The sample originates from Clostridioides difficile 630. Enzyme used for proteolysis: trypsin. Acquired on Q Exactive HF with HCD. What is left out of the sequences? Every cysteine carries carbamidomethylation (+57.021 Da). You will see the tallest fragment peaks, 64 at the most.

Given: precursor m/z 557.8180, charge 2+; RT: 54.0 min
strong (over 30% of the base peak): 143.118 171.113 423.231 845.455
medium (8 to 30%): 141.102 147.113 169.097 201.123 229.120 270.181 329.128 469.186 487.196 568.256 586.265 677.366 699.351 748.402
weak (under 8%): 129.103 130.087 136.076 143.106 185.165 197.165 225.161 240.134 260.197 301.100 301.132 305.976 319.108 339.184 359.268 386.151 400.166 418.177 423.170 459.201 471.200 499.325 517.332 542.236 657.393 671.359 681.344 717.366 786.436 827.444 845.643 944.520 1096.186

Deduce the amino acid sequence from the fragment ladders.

The precursor at m/z 557.8180, charge 2+, has a neutral mass of 1113.621 Da.

y series (read from the C-terminus; start 19.018, water plus a proton):
y1 147.113: +128.095 = K
y2 260.197: +113.084 = L/I
y3 359.268: +99.071 = V
y5 517.332: +158.064 = tentatively A + S, or G + T, order unknown
y6 677.366: +160.034 = C(+57.02)
y7 748.402: +71.036 = A
y8 845.455: +97.053 = P
y9 944.520: +99.065 = V
What is left from the last y ion to MH+: 170.11 = tentatively A + V, or G + L/I, order unknown

For the b series, read from the N-terminus and start from a proton (1.007):
b2 171.113: +170.106 = tentatively A + V, or G + L/I, order unknown
b3 270.181: +99.068 = V

That gives [170.106 Da]VPAC[158.064 Da]VLK; these steps do not settle the rest. L = Leu or Ile.

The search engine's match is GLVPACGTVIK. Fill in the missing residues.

- GL: calculated 170.106, observed 170.106
- GT: calculated 158.069, observed 158.064
Its calculated mass is 1113.622 Da, and the precursor gives 1113.621.

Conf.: 99%
Peak identities:
y1-H2O+ 129.103
y1-NH3+ 130.087
internal-PA-CO 141.102
a2+ 143.118
y1+ 147.113
internal-PA 169.097
b2+ 171.113
internal-TV 201.123
y2+ 260.197
b3+ 270.181
internal-CGT 319.108
internal-PAC 329.128
y6++ 339.184
y3+ 359.268
internal-PACG 386.151
internal-CGTV 418.177
y8++ 423.231
internal-PACGT 487.196
y5-H2O+ 499.325
y5+ 517.332
internal-PACGTV 586.265
y6+ 677.366
y7+ 748.402
y8-H2O+ 827.444
y8+ 845.455
y9+ 944.520